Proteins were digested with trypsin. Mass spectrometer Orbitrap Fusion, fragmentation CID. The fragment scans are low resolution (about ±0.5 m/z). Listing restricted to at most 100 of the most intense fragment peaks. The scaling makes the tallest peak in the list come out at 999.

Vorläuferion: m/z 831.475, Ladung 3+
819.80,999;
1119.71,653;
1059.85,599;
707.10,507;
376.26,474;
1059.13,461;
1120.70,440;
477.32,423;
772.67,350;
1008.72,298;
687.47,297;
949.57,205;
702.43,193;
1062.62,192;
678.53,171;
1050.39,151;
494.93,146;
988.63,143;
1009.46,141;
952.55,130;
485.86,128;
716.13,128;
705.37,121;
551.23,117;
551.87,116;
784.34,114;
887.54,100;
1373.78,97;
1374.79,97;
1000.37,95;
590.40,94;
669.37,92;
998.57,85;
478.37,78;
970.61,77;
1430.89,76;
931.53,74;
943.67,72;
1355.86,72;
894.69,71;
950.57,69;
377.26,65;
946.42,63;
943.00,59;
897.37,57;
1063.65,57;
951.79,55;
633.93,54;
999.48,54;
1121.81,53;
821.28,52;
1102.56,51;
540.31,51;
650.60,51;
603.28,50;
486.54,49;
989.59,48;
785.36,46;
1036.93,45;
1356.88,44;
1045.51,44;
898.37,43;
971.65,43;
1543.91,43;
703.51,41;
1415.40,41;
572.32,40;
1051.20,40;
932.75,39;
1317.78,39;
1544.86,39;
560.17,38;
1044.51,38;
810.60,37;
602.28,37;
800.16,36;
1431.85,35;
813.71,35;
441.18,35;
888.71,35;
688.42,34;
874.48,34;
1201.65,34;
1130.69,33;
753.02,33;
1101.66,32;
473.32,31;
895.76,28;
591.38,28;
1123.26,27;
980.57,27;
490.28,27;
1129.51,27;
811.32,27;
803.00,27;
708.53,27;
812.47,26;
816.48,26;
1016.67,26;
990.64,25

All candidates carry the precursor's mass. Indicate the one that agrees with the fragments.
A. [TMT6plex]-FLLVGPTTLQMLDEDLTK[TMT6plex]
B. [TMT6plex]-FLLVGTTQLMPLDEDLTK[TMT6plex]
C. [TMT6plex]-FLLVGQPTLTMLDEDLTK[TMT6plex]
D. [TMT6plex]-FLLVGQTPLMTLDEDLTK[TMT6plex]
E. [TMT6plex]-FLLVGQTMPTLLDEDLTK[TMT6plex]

Best fit: E
How many b and y ions match? 14 for A, 14 for B, 15 for C, 17 for D and 20 for E.

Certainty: 0.99
Fragment matches: y1 376.26, y2 477.32, y2 M+1 478.37, b2 490.28, b7 2+ 494.93, y3 590.40, y3 M+1 591.38, y10-H2O 2+ 678.53, y10 2+ or y4-H2O 687.47, b4 702.43, b4 M+1 703.51, y4 705.37, b11-H2O 2+ 707.10, b11 2+ 716.13, y11 2+ 753.02, b12 2+ 772.67, y5-H2O 816.48, b6 887.54, b6 M+1 888.71, y6-H2O 931.53, y6 949.57, y6 M+1 950.57, b7-H2O 970.61, b7 988.63, b7 M+1 989.59, b16 2+ 1008.72, y7 1062.62, y7 M+1 1063.65, b8-H2O 1101.66, b8 1119.71, b8 M+1 1120.70, b10 1317.78, y10 1373.78, y10 M+1 1374.79, b11 1430.89, b11 M+1 1431.85, b12 1543.91, b12 M+1 1544.86